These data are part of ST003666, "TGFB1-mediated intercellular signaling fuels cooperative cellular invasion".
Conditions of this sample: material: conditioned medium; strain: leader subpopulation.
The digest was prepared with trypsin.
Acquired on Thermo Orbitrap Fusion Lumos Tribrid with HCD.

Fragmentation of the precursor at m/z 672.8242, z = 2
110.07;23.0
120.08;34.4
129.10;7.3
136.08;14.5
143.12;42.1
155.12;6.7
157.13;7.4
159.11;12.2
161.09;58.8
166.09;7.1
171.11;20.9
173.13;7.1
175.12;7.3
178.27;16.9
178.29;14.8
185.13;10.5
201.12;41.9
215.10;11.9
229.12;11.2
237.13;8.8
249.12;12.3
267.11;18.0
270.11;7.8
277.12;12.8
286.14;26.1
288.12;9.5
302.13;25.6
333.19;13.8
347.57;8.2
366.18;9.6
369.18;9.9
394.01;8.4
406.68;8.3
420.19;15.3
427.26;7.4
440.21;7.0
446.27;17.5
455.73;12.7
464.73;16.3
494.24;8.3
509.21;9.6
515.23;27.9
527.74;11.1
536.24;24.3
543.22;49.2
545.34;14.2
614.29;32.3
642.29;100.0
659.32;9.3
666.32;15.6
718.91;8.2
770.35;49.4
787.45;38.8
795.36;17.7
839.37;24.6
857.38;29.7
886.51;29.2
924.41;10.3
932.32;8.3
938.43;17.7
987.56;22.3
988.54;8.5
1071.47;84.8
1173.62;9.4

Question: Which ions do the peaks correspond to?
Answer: 110.07 immonium H, 120.08 immonium F, 157.13 internal IA-CO, 161.09 y2, 185.13 internal IA, 201.12 internal DI-CO, 215.10 internal VD, 229.12 internal DI, 237.13 internal HV, 249.12 a2, 267.11 internal EH, 277.12 b2, 302.13 internal SVD, 366.18 internal EHV, 420.19 b7-H2O++, 515.23 a4, 536.24 b9++, 543.22 b4, 614.29 a5, 642.29 b5, 770.35 b6, 839.37 b7-H2O, 857.38 b7, 938.43 b8-H2O, 1071.47 b9

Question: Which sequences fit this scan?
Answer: FEEHVQSVDIAA (confident)

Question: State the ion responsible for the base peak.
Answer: m/z 642.29 corresponds to b5, i.e. the first 5 residues (FEEHV), charge 1+.

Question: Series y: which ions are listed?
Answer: y2.

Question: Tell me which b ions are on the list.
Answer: b2, b4, b5, b6, b7 and b9.

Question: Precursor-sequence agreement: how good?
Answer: The calculated m/z is 672.8251, so the error is -1.4 ppm.